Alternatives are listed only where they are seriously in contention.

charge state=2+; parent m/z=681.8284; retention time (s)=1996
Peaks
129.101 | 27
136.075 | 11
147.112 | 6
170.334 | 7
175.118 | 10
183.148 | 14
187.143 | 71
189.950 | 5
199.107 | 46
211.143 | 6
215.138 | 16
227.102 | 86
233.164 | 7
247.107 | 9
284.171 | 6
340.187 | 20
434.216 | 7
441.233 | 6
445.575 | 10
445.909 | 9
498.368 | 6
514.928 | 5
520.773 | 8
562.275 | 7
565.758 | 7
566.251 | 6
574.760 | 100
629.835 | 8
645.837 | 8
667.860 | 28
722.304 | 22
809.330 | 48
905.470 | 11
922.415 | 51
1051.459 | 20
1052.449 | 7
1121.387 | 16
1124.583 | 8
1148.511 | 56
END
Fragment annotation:
| m/z | ion |
|---|---|
| 175.12 | y1 +R |
| 434.22 | y3 +VC[+57.0215] |
| 562.28 | y4 +Q |
| 722.30 | y5 +C[+57.0215] |
| 809.33 | y6 +S |
| 922.42 | y7 +L |
| 1051.46 | y8 +E |
| 1148.51 | y9 +P |
| 574.76 | y9(2+) |
| 215.14 | b2 +TL |
| 441.23 | b4 +PE |
| 565.76 | y9-H2O(2+) |
| 566.25 | y9-NH3(2+) |
| 187.14 | a2 |
| 183.15 | int LP-CO |
| 199.11 | int PE-CO |
| 211.14 | int LP |
| 227.10 | int PE |
| 340.19 | int LPE |
Possible sequences:
- TLPELSC[+57.0215]QVC[+57.0215]R (prob. 99%)
Modifications: carbamidomethylation on C7 and carbamidomethylation on C10
Molecular formula: C55H95N17O19S2
Calculated monoisotopic mass: 1361.6432 Da
Precursor error: -0.7 ppm
Cleavages seen: 8 of 10
Protein match: PHD-type domain-containing protein (CELE_F53H1.4, O45075)
Protein positions: 1038-1048
Organism: Caenorhabditis elegans
Precursor neutral mass: 1361.642 Da

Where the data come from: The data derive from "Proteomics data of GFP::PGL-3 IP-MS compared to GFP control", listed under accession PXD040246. Organism: Caenorhabditis elegans. The digestion used trypsin. Mass spectrometer Orbitrap Exploris 480, fragmentation HCD.